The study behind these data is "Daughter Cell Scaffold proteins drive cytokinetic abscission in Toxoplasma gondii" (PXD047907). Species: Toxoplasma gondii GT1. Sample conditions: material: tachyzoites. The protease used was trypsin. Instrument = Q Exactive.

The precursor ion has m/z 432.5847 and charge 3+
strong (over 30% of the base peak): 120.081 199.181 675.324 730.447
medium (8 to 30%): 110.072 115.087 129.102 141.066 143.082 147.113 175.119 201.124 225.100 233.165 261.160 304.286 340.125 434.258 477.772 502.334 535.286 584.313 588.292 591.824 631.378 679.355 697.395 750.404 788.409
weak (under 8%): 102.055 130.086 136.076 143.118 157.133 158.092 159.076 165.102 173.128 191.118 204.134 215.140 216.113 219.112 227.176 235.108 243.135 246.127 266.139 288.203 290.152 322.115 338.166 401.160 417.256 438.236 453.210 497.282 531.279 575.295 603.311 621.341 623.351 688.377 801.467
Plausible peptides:
#1 LLDSHVETILR | very high
Mods: none
Formula: C57H98N16O18
Error: +6.0 ppm
Bonds covered: 9 of 10
Source protein: Dynein heavy chain, cytoplasmic (TGGT1_294550, S7VWW7)
Protein positions: 941-951
Organism: Toxoplasma gondii
Stretches of unproven order: T8-I9
Matched peaks:
  175.12 y1 +R
  288.20 y2 +L
  502.33 y4 +TI
  631.38 y5 +E
  730.45 y6 +V
  434.26 y7++ +H
  477.77 y8++ +S
  535.29 y9++ +D
  591.82 y10++ +L
  227.18 b2 +LL
  158.09 y1-NH3
  199.18 a2
  322.12 int. DSH-H2O
  340.13 int. DSH
  453.21 int. LDSH
  102.06 immonium E
  110.07 immonium H